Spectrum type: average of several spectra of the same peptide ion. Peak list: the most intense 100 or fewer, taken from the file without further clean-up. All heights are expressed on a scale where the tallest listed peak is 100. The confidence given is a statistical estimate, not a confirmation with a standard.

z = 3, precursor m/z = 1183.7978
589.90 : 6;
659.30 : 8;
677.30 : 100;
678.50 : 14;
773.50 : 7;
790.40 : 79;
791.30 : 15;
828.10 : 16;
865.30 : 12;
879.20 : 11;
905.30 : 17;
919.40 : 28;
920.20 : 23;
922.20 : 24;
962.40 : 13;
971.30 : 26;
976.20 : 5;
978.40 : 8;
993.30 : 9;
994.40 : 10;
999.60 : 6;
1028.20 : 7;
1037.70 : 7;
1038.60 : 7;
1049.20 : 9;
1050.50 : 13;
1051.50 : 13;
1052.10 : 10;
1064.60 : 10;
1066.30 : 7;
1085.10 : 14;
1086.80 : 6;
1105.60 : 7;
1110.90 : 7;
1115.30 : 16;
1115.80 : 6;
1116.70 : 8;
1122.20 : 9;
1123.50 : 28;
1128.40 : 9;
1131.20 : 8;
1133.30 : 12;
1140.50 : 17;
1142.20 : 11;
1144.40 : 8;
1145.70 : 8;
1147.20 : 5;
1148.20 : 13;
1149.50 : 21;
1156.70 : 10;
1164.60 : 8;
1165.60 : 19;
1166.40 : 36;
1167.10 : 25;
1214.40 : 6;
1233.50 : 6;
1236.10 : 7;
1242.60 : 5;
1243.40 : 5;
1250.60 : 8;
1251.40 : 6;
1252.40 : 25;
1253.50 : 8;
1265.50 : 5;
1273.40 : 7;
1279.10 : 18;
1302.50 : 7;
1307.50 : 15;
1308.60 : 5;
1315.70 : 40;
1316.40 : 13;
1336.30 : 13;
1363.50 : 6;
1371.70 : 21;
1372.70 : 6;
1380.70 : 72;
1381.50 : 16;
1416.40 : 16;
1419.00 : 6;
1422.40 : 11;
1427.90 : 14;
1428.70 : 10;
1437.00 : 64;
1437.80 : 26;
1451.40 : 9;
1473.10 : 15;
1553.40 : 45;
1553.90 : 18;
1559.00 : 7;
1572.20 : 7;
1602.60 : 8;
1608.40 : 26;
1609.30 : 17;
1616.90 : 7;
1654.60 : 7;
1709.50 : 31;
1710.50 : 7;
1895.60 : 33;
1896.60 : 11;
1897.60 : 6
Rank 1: NC[+57.0215]AVC[+57.0215]NC[+57.0215]GGGPC[+57.0215]DSVTGEC[+57.0215]LEEGFELPTGC[+57.0215]DK (almost certain, 99%)
Modified residues: carbamidomethylation on C2, carbamidomethylation on C5, carbamidomethylation on C7, carbamidomethylation on C12, carbamidomethylation on C19 and carbamidomethylation on C30 | Monoisotopic mass: 3548.3717 Da | Share of listed intensity explained: 62% | Bonds covered: 20 of 31
Fragment annotation: [(659.30, "y6-18"), (677.30, "y6"), (790.40, "y7"), (791.30, "y7 isotope"), (828.10, "y14^2"), (879.20, "b7"), (919.40, "y8"), (971.30, "y17^2"), (976.20, "b9-17"), (993.30, "b9"), (1050.50, "b10"), (1064.60, "y19^2"), (1066.30, "y9"), (1085.10, "b20^2"), (1105.60, "y10-18"), (1122.20, "y20^2"), (1123.50, "y10"), (1140.50, "b21-18^2"), (1147.20, "b11"), (1149.50, "b21^2"), (1233.50, "b23-18^2"), (1242.60, "b23^2"), (1250.60, "y22^2"), (1252.40, "y11"), (1253.50, "y11 isotope"), (1279.10, "y23^2"), (1307.50, "y24^2 or b12"), (1315.70, "b24^2"), (1336.30, "y25^2"), (1363.50, "y12-18"), (1371.70, "b25-18^2"), (1380.70, "b25^2"), (1416.40, "y26^2"), (1422.40, "b13"), (1437.00, "b26^2"), (1473.10, "y27^2"), (1553.40, "y28^2"), (1602.60, "y29^2"), (1608.40, "b15"), (1609.30, "b15 isotope"), (1654.60, "y14"), (1709.50, "b16"), (1710.50, "b16 isotope"), (1895.60, "b18"), (1896.60, "b18 isotope")]

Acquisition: This one is from Rattus norvegicus. Fragment ions were generated by CID. Low-resolution MS/MS; allow 0.5 m/z on fragment masses.